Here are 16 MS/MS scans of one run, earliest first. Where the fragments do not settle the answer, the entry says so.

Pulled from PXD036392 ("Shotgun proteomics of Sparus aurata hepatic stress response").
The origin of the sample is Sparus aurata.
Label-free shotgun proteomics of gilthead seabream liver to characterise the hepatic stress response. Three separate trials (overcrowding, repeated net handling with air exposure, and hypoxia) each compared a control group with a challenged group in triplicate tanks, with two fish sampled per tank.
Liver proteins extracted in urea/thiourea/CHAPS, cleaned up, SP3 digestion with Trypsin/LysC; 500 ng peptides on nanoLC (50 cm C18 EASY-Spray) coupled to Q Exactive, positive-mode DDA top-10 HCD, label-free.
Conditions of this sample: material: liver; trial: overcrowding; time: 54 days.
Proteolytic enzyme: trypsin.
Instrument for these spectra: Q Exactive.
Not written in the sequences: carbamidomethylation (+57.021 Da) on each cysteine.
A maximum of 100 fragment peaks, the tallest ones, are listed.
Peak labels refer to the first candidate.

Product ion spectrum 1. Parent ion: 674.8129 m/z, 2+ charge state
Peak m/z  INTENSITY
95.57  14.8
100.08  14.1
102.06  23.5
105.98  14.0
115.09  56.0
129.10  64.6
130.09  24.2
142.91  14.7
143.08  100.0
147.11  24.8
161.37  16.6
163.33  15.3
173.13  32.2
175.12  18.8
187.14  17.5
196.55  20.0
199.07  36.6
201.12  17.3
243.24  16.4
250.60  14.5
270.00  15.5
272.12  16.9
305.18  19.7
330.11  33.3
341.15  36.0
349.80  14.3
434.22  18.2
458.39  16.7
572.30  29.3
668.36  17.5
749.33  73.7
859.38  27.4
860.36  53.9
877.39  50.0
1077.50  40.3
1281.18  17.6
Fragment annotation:
  143.08 b(2)
  749.33 y(7)
  129.10 y(1)-H2O
  115.09 a(2)
  860.36 y(8)-NH3
  877.39 y(8)
  1077.50 y(10)
  341.15 b(4)-H2O
  859.38 y(8)-H2O
  147.11 y(1)
  130.09 y(1)-NH3
  102.06 immonium E
  305.18 y(3)
  434.22 y(4)
  201.12 y(2)-NH3
  272.12 b(3)
Leading candidate: AAESIQAEDESAK (prob. 99%)
Molecular formula: C54H89N15O25
Share of listed intensity explained: 62%

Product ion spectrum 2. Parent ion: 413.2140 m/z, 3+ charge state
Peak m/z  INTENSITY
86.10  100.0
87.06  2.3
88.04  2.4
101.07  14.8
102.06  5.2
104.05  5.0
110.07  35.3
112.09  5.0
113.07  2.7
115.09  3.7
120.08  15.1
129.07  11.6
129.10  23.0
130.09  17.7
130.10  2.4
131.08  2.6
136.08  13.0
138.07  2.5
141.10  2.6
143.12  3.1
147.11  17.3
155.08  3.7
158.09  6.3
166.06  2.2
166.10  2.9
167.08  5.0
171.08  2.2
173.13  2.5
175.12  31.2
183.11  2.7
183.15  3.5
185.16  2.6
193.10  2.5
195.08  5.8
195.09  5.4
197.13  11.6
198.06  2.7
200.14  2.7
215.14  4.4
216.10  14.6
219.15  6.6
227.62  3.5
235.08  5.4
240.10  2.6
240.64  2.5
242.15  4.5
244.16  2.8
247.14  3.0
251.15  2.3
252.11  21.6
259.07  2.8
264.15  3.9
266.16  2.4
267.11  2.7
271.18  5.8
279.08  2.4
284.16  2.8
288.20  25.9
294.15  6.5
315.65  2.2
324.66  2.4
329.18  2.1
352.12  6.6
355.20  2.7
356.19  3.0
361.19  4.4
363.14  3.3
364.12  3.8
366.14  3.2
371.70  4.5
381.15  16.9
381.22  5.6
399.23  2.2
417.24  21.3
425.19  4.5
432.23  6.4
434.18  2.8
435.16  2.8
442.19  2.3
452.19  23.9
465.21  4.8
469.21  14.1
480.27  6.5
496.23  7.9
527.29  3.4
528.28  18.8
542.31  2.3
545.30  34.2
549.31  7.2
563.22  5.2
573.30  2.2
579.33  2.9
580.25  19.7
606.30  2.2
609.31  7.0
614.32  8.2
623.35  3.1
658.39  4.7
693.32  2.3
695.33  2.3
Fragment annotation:
  86.10 immonium L/I
  110.07 immonium H
  545.30 y(4)
  175.12 y(1)
  288.20 y(2)
  452.19 b(4)
  252.11 b(2)
  417.24 y(3)
  580.25 b(5)
  528.28 y(4)-NH3
  381.15 b(3)
  101.07 immonium Q
  158.09 y(1)-NH3
  271.18 y(2)-NH3
  235.08 b(2)-NH3
  102.06 immonium E
  563.22 b(5)-NH3
  112.09 immonium R-NH3
  658.39 y(5)
  242.15 internal QI
  264.15 y(4)-H2O 2+
  364.12 b(3)-NH3
  527.29 y(4)-H2O
  363.14 b(3)-H2O
  434.18 b(4)-H2O
  435.16 b(4)-NH3
  267.11 internal HE
  87.06 a(1)
  693.32 b(6)
  399.23 y(3)-H2O
Leading candidate: NHEAQIQEIR (prob. 99%)
Molecular formula: C51H84N18O18
Share of listed intensity explained: 55%

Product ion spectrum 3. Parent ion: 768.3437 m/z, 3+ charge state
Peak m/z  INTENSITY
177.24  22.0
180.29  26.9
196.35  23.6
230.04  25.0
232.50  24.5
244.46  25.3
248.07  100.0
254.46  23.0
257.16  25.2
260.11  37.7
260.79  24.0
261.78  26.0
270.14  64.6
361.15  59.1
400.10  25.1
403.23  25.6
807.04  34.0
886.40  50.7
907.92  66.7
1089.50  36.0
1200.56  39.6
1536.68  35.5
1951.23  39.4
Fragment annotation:
  248.07 b(2)
  361.15 b(3)
  886.40 y(8)
  1200.56 y(11)
Leading candidate: SCLEPESTQASNLSNHTDANK (prob. 60%)

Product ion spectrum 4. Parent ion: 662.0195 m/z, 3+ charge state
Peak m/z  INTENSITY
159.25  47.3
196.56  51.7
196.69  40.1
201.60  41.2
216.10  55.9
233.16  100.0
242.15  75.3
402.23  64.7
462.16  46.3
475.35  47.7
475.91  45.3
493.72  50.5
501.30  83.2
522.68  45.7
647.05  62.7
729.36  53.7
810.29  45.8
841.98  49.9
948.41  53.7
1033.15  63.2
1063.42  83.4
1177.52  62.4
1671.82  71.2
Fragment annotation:
  501.30 y(5)
  242.15 b(2)
  402.23 y(4)
Leading candidate: IQQLQQSQQSSQVVGPTK (prob. 60%)

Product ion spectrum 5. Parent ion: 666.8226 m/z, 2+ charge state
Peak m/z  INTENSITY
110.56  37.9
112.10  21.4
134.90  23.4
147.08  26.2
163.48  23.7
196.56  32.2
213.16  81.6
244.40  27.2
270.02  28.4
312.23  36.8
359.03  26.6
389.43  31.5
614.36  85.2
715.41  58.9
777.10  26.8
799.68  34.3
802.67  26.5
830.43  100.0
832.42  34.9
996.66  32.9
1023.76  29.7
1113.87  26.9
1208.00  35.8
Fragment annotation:
  830.43 y(8)
  614.36 y(6)
  715.41 y(7)
  147.08 a(2)
Leading candidate: SSDNVDTPASALR (prob. 90%)
Molecular formula: C53H89N17O23
Share of listed intensity explained: 30%

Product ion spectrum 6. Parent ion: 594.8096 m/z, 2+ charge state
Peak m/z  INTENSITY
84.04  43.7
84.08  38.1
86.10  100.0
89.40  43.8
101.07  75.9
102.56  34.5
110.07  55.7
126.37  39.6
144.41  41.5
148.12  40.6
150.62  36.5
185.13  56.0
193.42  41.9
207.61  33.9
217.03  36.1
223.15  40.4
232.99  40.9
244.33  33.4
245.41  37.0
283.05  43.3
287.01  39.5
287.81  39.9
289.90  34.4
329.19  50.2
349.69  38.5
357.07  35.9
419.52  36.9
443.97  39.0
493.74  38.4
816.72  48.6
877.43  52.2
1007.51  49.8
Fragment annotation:
  86.10 immonium L/I
  101.07 immonium Q
  185.13 b(2)
  329.19 y(3)
  84.04 immonium Q-NH3
  493.74 y(9)-H2O 2+
Leading candidate: ALQFGQTNPGR (prob. 60%)

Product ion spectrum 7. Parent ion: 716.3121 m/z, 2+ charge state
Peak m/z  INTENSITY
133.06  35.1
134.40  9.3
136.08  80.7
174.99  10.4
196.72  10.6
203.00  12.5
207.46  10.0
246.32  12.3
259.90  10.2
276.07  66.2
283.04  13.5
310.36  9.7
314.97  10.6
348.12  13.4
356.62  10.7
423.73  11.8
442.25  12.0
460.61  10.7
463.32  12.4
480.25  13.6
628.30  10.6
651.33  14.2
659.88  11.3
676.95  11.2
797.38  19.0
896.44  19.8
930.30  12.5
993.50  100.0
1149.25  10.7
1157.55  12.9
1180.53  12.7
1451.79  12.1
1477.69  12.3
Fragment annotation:
  993.50 y(8)
  136.08 immonium Y
  276.07 b(2)
  896.44 y(7)
  797.38 y(6)
Leading candidate: DCYPVQETYTR (prob. 90%)
Molecular formula: C61H90N16O22S
Share of listed intensity explained: 45%

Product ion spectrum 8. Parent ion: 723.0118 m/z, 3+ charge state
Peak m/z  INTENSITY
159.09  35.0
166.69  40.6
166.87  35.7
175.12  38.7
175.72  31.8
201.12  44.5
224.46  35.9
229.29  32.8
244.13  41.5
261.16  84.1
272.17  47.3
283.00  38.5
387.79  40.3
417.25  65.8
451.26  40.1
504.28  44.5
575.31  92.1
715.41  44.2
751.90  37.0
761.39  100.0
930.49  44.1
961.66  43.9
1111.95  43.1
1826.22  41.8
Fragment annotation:
  761.39 y(7)
  575.31 y(6)
  261.16 y(2)
  417.25 y(4)
  504.28 y(5)
  244.13 y(2)-NH3
  451.26 b(4)
  159.09 immonium W
Leading candidate: HTIVDENSNGNGPAWASGVNK (prob. 90%)
Molecular formula: C91H139N29O33
Share of listed intensity explained: 44%

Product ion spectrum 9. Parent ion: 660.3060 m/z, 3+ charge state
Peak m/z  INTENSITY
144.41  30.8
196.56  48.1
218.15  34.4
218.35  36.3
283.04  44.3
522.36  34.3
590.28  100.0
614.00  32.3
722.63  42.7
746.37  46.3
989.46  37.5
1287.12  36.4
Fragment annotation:
  590.28 y(6)
  746.37 y(8)
  989.46 y(11)
  218.15 y(2)
Leading candidate: KPFMLDEEGGEGVGGEEAK (prob. 60%)

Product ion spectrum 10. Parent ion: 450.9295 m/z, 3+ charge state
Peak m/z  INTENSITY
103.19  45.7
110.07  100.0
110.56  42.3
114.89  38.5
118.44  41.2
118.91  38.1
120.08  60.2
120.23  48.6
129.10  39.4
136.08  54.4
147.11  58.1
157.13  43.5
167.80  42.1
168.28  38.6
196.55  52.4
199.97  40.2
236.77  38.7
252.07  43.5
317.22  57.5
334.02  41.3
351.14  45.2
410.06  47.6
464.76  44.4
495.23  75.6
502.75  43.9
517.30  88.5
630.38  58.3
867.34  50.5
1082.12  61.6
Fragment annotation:
  110.07 immonium H
  517.30 y(5)
  495.23 b(5)
  630.38 y(6)
  147.11 y(1)
  317.22 y(3)
  129.10 y(1)-H2O
Leading candidate: THNAALILAEGLK (prob. 90%)
Molecular formula: C60H103N17O18
Share of listed intensity explained: 32%

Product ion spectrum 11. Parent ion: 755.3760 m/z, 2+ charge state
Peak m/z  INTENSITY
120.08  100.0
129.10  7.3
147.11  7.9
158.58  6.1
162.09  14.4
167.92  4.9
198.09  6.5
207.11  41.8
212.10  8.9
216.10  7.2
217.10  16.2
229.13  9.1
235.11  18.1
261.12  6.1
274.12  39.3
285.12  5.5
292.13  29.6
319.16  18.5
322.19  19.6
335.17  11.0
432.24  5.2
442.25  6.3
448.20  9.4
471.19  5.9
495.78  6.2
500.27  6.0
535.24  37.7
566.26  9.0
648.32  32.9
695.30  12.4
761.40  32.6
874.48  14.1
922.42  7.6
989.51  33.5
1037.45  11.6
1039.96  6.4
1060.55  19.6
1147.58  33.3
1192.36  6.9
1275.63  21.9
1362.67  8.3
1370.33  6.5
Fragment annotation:
  120.08 immonium F
  207.11 a(2)
  274.12 b(3)-H2O
  535.24 y(5)
  989.51 y(9)
  1147.58 y(11)
  648.32 y(6)
  761.40 y(7)
  292.13 b(3)
  1275.63 y(13)
  1060.55 y(10)
  319.16 y(3)
  235.11 b(2)
  217.10 b(2)-H2O
  874.48 y(8)
  448.20 y(4)
  1362.67 y(14)
  147.11 y(1)
  129.10 y(1)-H2O
  216.10 internal SGA
  198.09 internal SGA-H2O
Leading candidate: FSGASADILLSEGDK (prob. 99%)
Molecular formula: C65H104N16O25
Share of listed intensity explained: 75%

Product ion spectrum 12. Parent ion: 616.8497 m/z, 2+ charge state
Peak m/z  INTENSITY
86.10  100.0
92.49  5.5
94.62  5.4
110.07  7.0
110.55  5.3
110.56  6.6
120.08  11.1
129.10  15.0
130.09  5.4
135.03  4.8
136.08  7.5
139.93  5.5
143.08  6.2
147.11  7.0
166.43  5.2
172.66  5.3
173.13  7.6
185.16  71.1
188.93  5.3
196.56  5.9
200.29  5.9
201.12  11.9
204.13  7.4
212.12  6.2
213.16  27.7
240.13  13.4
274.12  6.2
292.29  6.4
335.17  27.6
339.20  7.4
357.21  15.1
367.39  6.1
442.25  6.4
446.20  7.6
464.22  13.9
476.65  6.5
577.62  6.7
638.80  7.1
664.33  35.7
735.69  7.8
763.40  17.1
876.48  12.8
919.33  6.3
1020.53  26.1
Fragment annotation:
  86.10 immonium L/I
  185.16 a(2)
  664.33 y(6)
  213.16 b(2)
  335.17 y(3)
  1020.53 y(10)
  763.40 y(7)
  357.21 b(4)
  129.10 y(1)-H2O
  464.22 y(4)
  876.48 y(8)
  201.12 internal SL
  173.13 internal SL-CO
  446.20 y(4)-H2O
  339.20 b(4)-H2O
  204.13 y(2)
  147.11 y(1)
  130.09 y(1)-NH3
Leading candidate: VLGSLVSLEMGK (prob. 99%)
Molecular formula: C54H97N13O17S
Share of listed intensity explained: 71%

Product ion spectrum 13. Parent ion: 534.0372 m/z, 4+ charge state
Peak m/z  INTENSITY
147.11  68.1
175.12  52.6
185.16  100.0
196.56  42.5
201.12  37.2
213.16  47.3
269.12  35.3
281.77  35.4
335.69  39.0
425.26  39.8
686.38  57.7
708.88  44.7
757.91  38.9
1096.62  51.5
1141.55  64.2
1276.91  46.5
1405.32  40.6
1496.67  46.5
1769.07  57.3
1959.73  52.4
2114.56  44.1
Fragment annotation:
  185.16 a(2)
  147.11 y(1)
  1096.62 y(9)
  213.16 b(2)
  757.91 y(13) 2+
Leading candidate: VLSTMSVGFDHLSLEELKK (prob. 60%)

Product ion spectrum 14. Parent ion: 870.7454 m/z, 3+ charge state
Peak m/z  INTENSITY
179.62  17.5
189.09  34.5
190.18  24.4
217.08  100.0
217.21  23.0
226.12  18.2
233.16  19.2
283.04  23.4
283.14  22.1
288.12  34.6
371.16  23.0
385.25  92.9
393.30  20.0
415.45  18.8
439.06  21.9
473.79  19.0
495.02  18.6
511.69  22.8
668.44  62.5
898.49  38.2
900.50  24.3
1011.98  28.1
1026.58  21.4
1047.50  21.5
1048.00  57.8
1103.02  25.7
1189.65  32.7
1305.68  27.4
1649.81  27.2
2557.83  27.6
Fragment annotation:
  217.08 b(2)
  385.25 y(3)
  668.44 y(6)
  898.49 y(8)
  288.12 b(3)
  189.09 a(2)
  1189.65 y(10)
  1011.98 y(17) 2+
  1649.81 y(14)
  1103.02 y(19)-NH3 2+
  371.16 b(4)-H2O
  1047.50 y(18) 2+
Leading candidate: SEATQAMELSEEDYKDDGLIPLR (prob. 90%)
Molecular formula: C110H176N28O43S
Share of listed intensity explained: 55%

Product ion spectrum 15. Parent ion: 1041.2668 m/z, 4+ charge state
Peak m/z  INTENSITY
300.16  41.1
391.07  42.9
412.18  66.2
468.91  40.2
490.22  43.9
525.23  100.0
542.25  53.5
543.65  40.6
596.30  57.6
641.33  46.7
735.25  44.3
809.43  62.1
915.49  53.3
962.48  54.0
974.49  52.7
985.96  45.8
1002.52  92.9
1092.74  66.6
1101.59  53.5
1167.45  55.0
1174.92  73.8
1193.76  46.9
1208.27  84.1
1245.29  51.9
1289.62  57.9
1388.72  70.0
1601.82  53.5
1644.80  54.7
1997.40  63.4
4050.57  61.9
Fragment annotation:
  525.23 b(5)-NH3
  1002.52 y(9)
  1388.72 y(13)
  542.25 b(5)
  1101.59 y(10)
  915.49 y(8)
  974.49 b(9)
  641.33 b(6)
  300.16 b(3)
Leading candidate: ALDNQVYVATASPARDETASYVAWGHSTVVSPWGEVISK (prob. 60%)

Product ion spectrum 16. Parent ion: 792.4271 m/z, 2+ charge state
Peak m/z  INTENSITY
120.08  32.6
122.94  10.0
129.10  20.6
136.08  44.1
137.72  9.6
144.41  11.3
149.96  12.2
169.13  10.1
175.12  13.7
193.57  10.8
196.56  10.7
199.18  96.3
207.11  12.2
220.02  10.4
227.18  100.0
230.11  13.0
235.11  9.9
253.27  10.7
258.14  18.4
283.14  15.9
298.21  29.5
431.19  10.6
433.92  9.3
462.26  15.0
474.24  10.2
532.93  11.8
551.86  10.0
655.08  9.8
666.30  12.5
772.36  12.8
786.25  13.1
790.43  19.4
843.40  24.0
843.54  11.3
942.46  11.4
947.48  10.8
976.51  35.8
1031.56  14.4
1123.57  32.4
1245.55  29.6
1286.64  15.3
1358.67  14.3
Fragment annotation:
  227.18 b(2)
  199.18 a(2)
  136.08 immonium Y
  976.51 y(8)
  120.08 immonium F
  1123.57 y(9)
  298.21 b(3)
  129.10 y(1)-H2O
  790.43 y(7)
  258.14 y(2)-H2O
  1286.64 y(10)
  462.26 y(4)
  207.11 internal AY-CO
  235.11 internal AY
Leading candidate: LLAYFWNTLSVEK (prob. 99%)
Molecular formula: C77H114N16O20
Share of listed intensity explained: 58%